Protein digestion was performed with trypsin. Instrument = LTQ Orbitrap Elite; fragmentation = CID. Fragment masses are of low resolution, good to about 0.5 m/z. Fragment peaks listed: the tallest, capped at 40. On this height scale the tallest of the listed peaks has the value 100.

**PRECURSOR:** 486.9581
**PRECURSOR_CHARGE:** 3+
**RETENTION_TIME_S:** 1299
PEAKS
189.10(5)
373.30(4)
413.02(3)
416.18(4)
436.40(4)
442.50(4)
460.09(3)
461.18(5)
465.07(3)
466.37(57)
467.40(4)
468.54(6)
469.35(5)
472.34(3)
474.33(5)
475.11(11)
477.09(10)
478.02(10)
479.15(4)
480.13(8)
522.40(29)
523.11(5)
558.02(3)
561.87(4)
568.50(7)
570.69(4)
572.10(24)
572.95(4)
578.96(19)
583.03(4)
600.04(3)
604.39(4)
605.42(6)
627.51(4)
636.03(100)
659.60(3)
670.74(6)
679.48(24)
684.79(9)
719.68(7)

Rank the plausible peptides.
TSNIGDIVVVSVKK
Chance of being right: 0.99

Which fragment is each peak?
461.18 [y4], 436.40 [y8(2+)], 522.40 [y10(2+)], 578.96 [y11(2+)], 636.03 [y12(2+)], 679.48 [y13(2+)], 189.10 [b2], 416.18 [b4]

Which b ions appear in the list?
b2 and b4.

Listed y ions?
y4, y8, y10, y11, y12 and y13.

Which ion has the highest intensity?
m/z 636.03 is y12(2+): the last 12 residues (NIGDIVVVSVKK), charge 2+.